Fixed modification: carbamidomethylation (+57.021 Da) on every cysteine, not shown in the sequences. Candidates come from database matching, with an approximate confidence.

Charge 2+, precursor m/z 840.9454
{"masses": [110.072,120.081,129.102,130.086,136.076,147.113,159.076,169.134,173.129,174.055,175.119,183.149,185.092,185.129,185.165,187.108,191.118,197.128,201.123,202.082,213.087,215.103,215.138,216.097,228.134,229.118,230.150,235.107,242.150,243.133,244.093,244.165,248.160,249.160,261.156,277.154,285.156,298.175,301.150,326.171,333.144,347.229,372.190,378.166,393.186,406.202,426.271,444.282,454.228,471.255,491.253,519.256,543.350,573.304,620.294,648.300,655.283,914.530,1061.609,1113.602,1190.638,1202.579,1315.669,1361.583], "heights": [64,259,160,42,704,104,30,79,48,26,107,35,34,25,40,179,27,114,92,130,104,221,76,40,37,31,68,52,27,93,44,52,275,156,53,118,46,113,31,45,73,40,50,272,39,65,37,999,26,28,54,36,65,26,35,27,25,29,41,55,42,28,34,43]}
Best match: DVYLEFSGNLVPVTK, probability 99%
Molecular formula: C78H121N17O24
Precursor mass error: -0.5 ppm
Backbone bonds with an ion: 10 of 14
Observed mass: 1679.876 Da
Order taken from the database: D1-V2, S7-L10
Labelled peaks: 120.081: immonium F, 129.102: y1-H2O+, 130.086: y1-NH3+, 136.076: immonium Y, 147.113: y1+, 169.134: internal-VP-CO, 173.129: internal-VT-CO, 187.108: a2+, 197.128: internal-VP, 201.123: internal-VT, 215.103: b2+, 215.138: internal-LE-CO, 228.134: internal-NL, 230.150: y2-H2O+, 235.107: internal-FS, 243.133: internal-LE, 248.160: y2+, 249.160: internal-YL-CO, 277.154: internal-YL, 285.156: internal-GNL, 298.175: internal-PVT, 347.229: y3+, 372.190: internal-SGNL, 378.166: b3+, 426.271: y4-H2O+, 444.282: y4+, 491.253: b4+, 543.350: y5+, 620.294: b5+, 914.530: y9+, 1190.638: y11+

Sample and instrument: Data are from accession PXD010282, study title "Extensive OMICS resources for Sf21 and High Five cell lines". Species in the dataset: Spodoptera frugiperda and Trichoplusia ni. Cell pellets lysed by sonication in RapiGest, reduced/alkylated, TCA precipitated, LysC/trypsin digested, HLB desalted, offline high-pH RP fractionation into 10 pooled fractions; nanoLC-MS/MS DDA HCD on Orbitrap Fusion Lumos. The sample: strain: Sf21; material: cells; extract: tryptic peptides, high pH reversed-phase prefractionated; method: MaxQuant Andromeda peak list, HCD FTMS. Proteolysis was carried out with trypsin. Fragments with a clear isotope pattern were recalculated as singly charged ions.